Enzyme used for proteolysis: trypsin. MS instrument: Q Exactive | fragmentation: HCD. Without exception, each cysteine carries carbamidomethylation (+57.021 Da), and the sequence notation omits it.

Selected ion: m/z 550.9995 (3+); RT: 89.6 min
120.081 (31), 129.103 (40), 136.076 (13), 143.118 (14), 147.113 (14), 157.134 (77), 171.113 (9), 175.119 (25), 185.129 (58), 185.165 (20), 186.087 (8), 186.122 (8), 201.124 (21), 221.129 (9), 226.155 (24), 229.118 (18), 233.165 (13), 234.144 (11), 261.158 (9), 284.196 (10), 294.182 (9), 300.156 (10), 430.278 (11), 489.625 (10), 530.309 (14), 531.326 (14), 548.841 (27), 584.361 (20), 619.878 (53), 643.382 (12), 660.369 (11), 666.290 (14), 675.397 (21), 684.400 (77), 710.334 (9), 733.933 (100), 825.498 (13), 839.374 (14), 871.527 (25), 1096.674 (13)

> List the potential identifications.
ALVEAAPKPIKEGISK
P(correct): 99%

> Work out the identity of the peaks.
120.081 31 ?
129.103 40 y1-H2O+
136.076 13 ?
143.118 14 internal GI-CO
147.113 14 y1+
157.134 77 a2+
171.113 9 internal GI
175.119 25 ?
185.129 58 b2+
185.165 20 ?
186.087 8 ?
186.122 8 ?
201.124 21 internal IS
221.129 9 ?
226.155 24 internal PK
229.118 18 internal VE
233.165 13 ?
234.144 11 y2+
261.158 9 ?
284.196 10 b3+
294.182 9 ?
300.156 10 internal VEA
430.278 11 ?
489.625 10 y14+++
530.309 14 ?
531.326 14 ?
548.841 27 y10++
584.361 20 y11++
619.878 53 y12++
643.382 12 y6-H2O+
660.369 11 ?
666.290 14 ?
675.397 21 y13-H2O++
684.400 77 y13++
710.334 9 ?
733.933 100 y14++
825.498 13 ?
839.374 14 ?
871.527 25 y8+
1096.674 13 y10+